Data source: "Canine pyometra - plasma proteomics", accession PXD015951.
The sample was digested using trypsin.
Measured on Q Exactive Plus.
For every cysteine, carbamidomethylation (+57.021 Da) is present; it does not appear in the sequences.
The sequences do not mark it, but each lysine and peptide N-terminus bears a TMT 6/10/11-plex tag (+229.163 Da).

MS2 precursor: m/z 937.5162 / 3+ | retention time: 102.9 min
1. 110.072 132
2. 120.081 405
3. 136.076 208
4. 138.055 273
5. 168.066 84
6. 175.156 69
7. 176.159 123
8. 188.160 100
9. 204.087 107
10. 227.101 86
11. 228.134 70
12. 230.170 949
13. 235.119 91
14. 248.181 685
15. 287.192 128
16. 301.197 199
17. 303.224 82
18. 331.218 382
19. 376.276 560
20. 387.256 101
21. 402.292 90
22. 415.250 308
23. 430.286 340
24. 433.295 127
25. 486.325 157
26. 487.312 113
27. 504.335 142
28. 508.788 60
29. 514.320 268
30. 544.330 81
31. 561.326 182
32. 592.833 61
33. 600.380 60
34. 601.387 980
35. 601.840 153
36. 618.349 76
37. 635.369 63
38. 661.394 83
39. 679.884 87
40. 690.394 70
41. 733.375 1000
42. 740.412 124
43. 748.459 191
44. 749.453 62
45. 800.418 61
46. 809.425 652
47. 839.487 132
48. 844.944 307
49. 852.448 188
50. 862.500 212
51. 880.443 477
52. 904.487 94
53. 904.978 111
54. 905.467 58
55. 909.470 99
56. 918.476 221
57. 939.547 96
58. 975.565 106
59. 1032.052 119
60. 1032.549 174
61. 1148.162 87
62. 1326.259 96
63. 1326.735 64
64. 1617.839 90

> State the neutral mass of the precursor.
Using (m/z − 1.00728) × 3, the mass is 2809.527 Da.

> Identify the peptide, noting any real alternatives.
#1 ERPGLFSVSVGGSDAFINFPQK: 99%

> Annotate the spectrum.
120.081 [imm(F)], 230.170 [whole tag], 301.197 [y3^2], 331.218 [a1], 376.276 [y1], 486.325 [y2-H2O], 504.335 [y2], 508.788 [b7^2], 592.833 [b9-H2O^2], 601.387 [y3], 601.840 [b9^2], 679.884 [b11^2], 748.459 [y4], 800.418 [b14-H2O^2], 809.425 [b14^2], 844.944 [b15^2], 862.500 [y5], 909.470 [b16-H2O^2], 918.476 [b16^2], 1032.052 [b18^2], 1032.549 [b18^2+i], 1617.839 [b14]

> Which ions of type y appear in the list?
y1, y2, y3, y4 and y5.

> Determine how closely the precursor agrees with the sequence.
Expected m/z 937.5129; deviation +3.5 ppm.

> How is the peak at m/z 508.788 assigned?
The peak at m/z 508.788 belongs to b7^2, i.e. the first 7 residues (ERPGLFS), charge 2+.

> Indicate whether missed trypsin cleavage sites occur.
The peptide contains none.